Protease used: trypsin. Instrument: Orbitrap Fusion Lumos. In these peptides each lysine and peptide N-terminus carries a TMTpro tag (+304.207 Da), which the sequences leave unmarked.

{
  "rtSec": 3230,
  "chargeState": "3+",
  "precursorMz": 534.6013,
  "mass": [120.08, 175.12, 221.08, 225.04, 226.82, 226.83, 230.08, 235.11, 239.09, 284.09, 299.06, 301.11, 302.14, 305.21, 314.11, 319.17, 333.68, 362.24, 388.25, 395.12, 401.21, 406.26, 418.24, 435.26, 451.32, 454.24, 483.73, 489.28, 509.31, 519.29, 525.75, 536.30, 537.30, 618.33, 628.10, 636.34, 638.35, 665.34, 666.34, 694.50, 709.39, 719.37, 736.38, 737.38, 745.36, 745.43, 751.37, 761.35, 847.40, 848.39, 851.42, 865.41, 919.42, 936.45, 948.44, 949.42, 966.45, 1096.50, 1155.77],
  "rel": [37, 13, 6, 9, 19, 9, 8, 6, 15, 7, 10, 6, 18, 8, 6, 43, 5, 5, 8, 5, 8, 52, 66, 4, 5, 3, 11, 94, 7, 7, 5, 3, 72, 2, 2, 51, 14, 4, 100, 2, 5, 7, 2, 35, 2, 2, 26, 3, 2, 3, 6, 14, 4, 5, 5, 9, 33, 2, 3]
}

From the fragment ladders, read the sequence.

Precursor: m/z 534.6013; charge: 3+; neutral mass: 1600.782 Da.

From the C-terminus, the y series, with water plus one proton (19.018) as its origin:
y1 175.12: +156.10 = R
y3 319.17: +144.05 = maybe G + S; order not shown
y4 418.24: +99.07 = V
y5 489.28: +71.04 = A
y6 636.34: +147.06 = F
y7 751.37: +115.03 = D
y8 865.41: +114.04 = N
y9 936.45: +71.04 = A
Mass difference, last y ion to MH+: 665.34 = a gap of unknown composition

b ladder, read from the N-terminal end, beginning with a proton (1.007):
b1 406.26: +405.25 = T with the terminal +304.21
b2 537.30: +131.04 = M
b3 666.34: +129.04 = E
b4 737.38: +71.04 = A
b5 851.42: +114.04 = N
b6 966.45: +115.03 = D

Partial sequence: TMEANDFAV[gap 144.05]R.

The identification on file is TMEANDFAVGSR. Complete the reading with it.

The gap of 144.05 is GS, calculated 144.053.
Peptide mass: 1600.784 Da (calculated).

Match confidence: 0.99
Marked peaks:
666.34 → b3
489.28 → y5
537.30 → b2
418.24 → y4
406.26 → b1
636.34 → y6
319.17 → y3
120.08 → imm F
737.38 → b4
966.45 → b6
751.37 → y7
302.14 → y3-NH3
638.35 → a3
865.41 → y8
175.12 → y1
949.42 → b6-NH3
230.08 → internal ND
305.21 → cleaved tag
401.21 → y4-NH3
519.29 → b2-H2O
719.37 → b4-H2O
509.31 → a2
301.11 → internal AND
851.42 → b5
936.45 → y9
709.39 → a4
948.44 → b6-H2O
919.42 → y9-NH3
848.39 → y8-NH3
847.40 → y8-H2O
618.33 → y6-H2O
1096.50 → b7-NH3